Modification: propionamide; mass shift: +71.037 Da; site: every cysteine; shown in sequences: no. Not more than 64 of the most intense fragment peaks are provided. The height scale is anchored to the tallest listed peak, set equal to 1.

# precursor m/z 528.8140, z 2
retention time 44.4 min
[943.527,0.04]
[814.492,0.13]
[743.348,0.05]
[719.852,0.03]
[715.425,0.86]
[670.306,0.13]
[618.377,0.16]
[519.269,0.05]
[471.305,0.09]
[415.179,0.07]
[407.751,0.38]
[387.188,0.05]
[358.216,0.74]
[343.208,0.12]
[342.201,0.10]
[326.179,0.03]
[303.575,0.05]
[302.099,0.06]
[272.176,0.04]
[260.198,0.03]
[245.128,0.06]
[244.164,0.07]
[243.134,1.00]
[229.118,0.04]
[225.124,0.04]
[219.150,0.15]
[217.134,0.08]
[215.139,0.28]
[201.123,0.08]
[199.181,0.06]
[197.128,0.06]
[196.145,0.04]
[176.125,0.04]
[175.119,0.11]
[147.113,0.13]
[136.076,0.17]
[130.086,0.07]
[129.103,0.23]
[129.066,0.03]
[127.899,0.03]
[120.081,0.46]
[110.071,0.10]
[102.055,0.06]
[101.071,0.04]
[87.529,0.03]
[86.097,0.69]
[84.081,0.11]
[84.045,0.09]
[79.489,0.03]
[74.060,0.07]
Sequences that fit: {"IEVPFKPAR": 0.99}
Formula: C50H81N13O12
Theoretical neutral mass: 1055.6128 Da
Mass error: +0.6 ppm
Share of listed intensity explained: 76%
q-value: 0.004
Source protein: Cytoplasmic aconitate hydratase (ACO1, Q0VCU1)
Order taken from the database: P7-A8
Interpreted peaks:
mz,ion
84.045,imm. E-18
84.081,imm. K-17
86.097,imm. L/I
102.055,imm. E
120.081,imm. F
175.119,y1
197.128,internal VP
201.123,internal EV-28
215.139,a2
217.134,internal PF-28
225.124,b2-18
229.118,internal EV
243.134,b2
245.128,internal PF
326.179,y3-17
342.201,b3
343.208,y3
358.216,y6(2+)
407.751,y7(2+)
471.305,y4
618.377,y5
715.425,y6
814.492,y7
943.527,y8

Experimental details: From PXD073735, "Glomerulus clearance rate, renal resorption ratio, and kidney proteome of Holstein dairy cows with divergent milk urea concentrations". Material from Bos taurus was analysed. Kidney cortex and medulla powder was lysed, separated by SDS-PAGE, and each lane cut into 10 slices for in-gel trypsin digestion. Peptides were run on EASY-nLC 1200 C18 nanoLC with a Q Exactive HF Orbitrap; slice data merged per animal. Peptides were generated by digestion with trypsin. Instrument for these spectra: Q Exactive HF.